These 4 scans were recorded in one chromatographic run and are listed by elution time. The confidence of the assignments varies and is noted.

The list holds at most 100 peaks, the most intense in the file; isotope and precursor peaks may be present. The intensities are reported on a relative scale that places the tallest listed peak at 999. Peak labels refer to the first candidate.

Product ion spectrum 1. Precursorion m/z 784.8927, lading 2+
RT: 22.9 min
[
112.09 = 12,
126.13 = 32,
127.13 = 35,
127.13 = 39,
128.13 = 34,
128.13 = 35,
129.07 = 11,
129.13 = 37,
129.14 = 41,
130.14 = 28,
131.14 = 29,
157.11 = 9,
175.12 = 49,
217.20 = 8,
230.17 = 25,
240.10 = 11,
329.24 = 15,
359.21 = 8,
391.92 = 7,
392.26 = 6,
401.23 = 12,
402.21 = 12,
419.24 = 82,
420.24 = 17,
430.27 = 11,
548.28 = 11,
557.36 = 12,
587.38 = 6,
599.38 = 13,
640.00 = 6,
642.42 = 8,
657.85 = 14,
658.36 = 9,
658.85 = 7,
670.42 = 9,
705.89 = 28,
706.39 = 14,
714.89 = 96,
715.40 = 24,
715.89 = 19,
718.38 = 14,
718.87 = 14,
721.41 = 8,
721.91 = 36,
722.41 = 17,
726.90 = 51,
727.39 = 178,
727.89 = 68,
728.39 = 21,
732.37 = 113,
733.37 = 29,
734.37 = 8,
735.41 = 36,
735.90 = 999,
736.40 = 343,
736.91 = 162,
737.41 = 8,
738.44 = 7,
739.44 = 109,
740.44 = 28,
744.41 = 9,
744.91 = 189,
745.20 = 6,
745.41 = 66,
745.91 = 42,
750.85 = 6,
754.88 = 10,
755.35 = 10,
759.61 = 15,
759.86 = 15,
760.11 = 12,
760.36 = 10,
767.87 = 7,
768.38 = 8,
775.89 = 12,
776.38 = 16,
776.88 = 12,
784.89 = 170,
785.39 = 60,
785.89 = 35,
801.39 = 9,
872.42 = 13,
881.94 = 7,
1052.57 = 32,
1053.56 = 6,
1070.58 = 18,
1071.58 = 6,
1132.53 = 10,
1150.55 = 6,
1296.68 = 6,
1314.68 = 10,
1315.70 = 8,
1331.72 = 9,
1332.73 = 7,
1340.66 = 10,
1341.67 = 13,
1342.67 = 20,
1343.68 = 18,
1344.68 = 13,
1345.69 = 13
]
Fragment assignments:
parent-H3PO4++	735.90
parent-H3PO4++ isotope	736.40
parent++	784.89
parent-H3PO4++ 2nd isotope	736.91
y6	732.37
b5-H3PO4	739.44
y3	419.24
parent++ isotope	785.39
y1	175.12
reporter ion	129.14
reporter ion	127.13
reporter ion	129.13
reporter ion	128.13
parent++ 2nd isotope	785.89
reporter ion	127.13
reporter ion	128.13
b8-H3PO4	1052.57
reporter ion	126.13
y6 isotope	733.37
reporter ion	131.14
reporter ion	130.14
b5-H3PO4 isotope	740.44
tag ion	230.17
y3 isotope	420.24
parent-NH3++	776.38
b1	329.24
b3	599.38
y8-H3PO4	872.42
y3-NH3	402.21
parent-H2O++	775.89
parent-NH3++ isotope	776.88
immonium R-NH3	112.09
y3-H2O	401.23
y4	548.28
b8-H2O	1132.53
b4	670.42
y1-H2O	157.11
y7-H3PO4	801.39
parent-H3PO4++ 3rd isotope	737.41
a4	642.42
y6 2nd isotope	734.37
b8	1150.55
Likeliest peptide: [+229.1629]-VNRAS[+79.9663]PSEPFR (99%)
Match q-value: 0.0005; Organism: Danio rerio; Residues whose order the peaks leave open: N2-R3, P6-S7, P9-F10

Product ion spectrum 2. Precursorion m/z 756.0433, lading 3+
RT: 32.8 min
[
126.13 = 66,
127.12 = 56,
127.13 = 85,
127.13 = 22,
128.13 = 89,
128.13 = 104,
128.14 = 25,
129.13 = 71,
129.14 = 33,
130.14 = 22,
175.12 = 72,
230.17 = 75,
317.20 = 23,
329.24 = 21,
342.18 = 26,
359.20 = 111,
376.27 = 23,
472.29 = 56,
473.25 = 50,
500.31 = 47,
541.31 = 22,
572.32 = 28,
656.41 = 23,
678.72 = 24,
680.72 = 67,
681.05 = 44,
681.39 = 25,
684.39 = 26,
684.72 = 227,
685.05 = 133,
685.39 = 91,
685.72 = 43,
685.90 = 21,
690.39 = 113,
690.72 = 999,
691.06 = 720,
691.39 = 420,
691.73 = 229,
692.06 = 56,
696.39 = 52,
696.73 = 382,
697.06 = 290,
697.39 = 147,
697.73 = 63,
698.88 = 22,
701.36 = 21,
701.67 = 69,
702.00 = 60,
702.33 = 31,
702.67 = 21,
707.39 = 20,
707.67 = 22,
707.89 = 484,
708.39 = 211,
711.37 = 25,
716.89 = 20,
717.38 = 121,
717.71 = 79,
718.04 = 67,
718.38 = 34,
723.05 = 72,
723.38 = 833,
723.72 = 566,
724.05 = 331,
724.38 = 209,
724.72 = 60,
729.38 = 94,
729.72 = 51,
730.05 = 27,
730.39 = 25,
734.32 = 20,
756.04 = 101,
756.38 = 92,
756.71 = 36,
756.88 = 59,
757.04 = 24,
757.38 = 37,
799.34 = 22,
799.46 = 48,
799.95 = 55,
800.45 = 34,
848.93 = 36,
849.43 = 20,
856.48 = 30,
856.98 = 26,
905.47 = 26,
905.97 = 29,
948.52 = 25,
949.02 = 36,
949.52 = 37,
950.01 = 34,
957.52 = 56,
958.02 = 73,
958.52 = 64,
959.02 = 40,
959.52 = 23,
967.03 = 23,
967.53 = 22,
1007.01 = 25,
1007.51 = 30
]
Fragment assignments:
parent-H3PO4+++	723.38
parent-H3PO4+++ isotope	723.72
parent-H3PO4+++ 2nd isotope	724.05
parent-H3PO4+++ 3rd isotope	724.38
y3	359.20
reporter ion	128.13
parent+++	756.04
parent+++ isotope	756.38
reporter ion	128.13
reporter ion	127.13
tag ion	230.17
y1	175.12
reporter ion	129.13
reporter ion	126.13
reporter ion	127.12
y4	472.29
b3-H3PO4	473.25
y12-H3PO4++	799.46
y7-H3PO4++	500.31
parent+++ 2nd isotope	756.71
b11-H3PO4++	848.93
reporter ion	129.14
b12-H3PO4++ isotope	905.97
b4-H3PO4	572.32
y3-NH3	342.18
b12-H3PO4++	905.47
reporter ion	128.14
parent+++ 3rd isotope	757.04
b1	317.20
y5-H3PO4	541.31
reporter ion	127.13
reporter ion	130.14
b5	799.34
b5-H3PO4	701.36
b11-H3PO4++ isotope	849.43
Likeliest peptide: [+229.1629]-SSS[+79.9663]VEQLETK[+229.1629]S[+79.9663]LPSR (55%) or [+229.1629]-SS[+79.9663]SVEQLETK[+229.1629]S[+79.9663]LPSR (45%)
Same sequence; the site is what is uncertain.
Organism: Danio rerio

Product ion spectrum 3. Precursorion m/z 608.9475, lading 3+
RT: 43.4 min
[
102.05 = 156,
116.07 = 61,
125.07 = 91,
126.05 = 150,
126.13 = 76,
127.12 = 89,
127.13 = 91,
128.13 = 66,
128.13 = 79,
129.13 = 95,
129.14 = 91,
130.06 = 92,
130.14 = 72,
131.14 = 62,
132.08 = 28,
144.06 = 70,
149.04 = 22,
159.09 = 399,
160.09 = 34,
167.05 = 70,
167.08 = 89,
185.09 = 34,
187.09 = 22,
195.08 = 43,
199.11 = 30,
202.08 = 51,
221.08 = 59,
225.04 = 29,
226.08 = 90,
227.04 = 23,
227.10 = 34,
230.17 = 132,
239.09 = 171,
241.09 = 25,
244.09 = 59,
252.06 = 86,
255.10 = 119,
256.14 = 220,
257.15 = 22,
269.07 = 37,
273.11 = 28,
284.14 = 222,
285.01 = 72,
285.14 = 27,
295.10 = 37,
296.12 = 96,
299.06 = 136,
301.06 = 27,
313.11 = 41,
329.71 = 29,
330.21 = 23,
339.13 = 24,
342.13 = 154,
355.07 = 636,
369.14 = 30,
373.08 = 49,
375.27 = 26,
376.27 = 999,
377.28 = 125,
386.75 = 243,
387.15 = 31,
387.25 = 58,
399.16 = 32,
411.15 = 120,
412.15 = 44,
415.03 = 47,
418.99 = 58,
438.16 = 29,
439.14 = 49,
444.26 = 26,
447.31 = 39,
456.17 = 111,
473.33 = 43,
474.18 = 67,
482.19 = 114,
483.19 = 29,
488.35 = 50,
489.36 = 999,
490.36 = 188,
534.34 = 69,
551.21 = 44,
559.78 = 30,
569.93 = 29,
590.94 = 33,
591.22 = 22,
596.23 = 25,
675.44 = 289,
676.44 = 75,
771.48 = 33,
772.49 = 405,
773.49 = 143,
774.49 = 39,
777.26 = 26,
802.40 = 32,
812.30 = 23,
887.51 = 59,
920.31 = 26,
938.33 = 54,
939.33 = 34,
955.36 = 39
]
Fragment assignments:
y1	376.27
y2	489.36
y4	772.49
immonium W	159.09
y3	675.44
y4++	386.75
internal PW	284.14
internal PW-CO	256.14
y2 isotope	490.36
immonium E	102.05
internal PED	342.13
y4 isotope	773.49
tag ion	230.17
y1 isotope	377.28
b2-H2O	255.10
b4-H2O	456.17
reporter ion	129.13
reporter ion	127.13
reporter ion	129.14
internal EN-H2O	226.08
reporter ion	127.12
reporter ion	128.13
reporter ion	126.13
y3 isotope	676.44
reporter ion	130.14
b1	144.06
b4	474.18
reporter ion	128.13
reporter ion	131.14
a1	116.07
internal EN	244.09
y5	887.51
y4++ isotope	387.25
internal NS	202.08
b9-H3PO4	955.36
y4 2nd isotope	774.49
internal PE	227.10
immonium W isotope	160.09
internal DPW	399.16
b3	387.15
internal PE-CO	199.11
b3-H2O	369.14
y3-NH3++	329.71
b2	273.11
internal PW isotope	285.14
b8-H2O	920.31
y5++	444.26
y3-NH3++ isotope	330.21
internal PW-CO isotope	257.15
Likeliest peptide: [+42.0106]-TENSAS[+79.9663]PEDPWLK[+229.1629] (98%)
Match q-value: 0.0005; Organism: Danio rerio; Residues whose order the peaks leave open: A5-E8

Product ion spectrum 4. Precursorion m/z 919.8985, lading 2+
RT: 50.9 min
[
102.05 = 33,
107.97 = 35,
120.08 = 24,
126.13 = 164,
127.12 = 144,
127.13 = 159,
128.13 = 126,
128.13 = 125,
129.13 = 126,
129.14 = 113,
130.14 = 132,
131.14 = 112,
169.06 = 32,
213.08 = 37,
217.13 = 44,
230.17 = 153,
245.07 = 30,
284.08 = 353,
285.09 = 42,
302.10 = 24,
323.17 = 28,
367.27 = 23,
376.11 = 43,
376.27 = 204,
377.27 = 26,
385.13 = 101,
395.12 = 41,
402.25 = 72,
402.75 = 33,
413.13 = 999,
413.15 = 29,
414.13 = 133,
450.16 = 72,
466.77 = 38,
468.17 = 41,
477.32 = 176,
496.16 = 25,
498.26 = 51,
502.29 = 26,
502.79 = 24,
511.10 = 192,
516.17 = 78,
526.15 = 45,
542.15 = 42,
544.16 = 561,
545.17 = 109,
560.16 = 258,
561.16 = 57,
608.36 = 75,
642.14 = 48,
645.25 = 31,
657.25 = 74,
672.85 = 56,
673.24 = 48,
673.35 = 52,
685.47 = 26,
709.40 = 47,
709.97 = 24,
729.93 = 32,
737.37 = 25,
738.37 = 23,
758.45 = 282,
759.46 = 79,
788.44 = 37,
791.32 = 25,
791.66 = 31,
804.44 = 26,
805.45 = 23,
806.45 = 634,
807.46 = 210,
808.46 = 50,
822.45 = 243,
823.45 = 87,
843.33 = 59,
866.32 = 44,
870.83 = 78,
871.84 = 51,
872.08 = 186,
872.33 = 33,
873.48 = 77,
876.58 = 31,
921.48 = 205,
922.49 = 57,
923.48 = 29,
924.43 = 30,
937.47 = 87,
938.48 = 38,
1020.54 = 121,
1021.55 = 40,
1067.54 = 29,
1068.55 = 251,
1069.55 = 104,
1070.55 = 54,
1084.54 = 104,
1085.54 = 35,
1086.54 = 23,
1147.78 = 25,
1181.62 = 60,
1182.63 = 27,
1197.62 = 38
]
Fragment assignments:
b4-H3PO4	413.13
b5-H3PO4	544.16
b3-H3PO4	284.08
y5-CH4SO	758.45
y5	822.45
y1	376.27
b4	511.10
y2	477.32
reporter ion	126.13
reporter ion	127.13
tag ion	230.17
reporter ion	127.12
b4-H3PO4 isotope	414.13
reporter ion	130.14
reporter ion	128.13
reporter ion	129.13
reporter ion	128.13
y7-CH4SO	1020.54
reporter ion	129.14
reporter ion	131.14
b5-H3PO4 isotope	545.17
y7	1084.54
y6	937.47
y5 isotope	823.45
y5-CH4SO isotope	759.46
y6-CH4SO	873.48
b6-H3PO4	657.25
b5	642.14
internal DEM	376.11
b3-H3PO4 isotope	285.09
y7-CH4SO isotope	1021.55
y8	1197.62
y6 isotope	938.48
internal DP	213.08
y7 isotope	1085.54
immonium E	102.05
b2-H3PO4	169.06
internal DE	245.07
y1 isotope	377.27
y5-H2O	804.44
immonium F	120.08
internal GDE	302.10
y7 2nd isotope	1086.54
Likeliest peptide: [+42.0106]-S[+79.9663]GDEMIFDPTM[+15.9949]TK[+229.1629] (85%) or [+42.0106]-S[+79.9663]GDEM[+15.9949]IFDPTMTK[+229.1629] (5%)
Same sequence; the site is what is uncertain.
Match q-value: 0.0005; Organism: Danio rerio; Residues whose order the peaks leave open: S1-E4, P9-M11

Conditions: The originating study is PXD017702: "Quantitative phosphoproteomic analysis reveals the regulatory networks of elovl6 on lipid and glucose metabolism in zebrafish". This sample is of Danio rerio origin. Recorded for this sample: material: liver; extract: IMAC phosphopeptide enrichment; tmt mix: wild type and elovl6 knockout livers. The protease here was trypsin. MS2 spectra: HCD, acquired on Q Exactive Plus.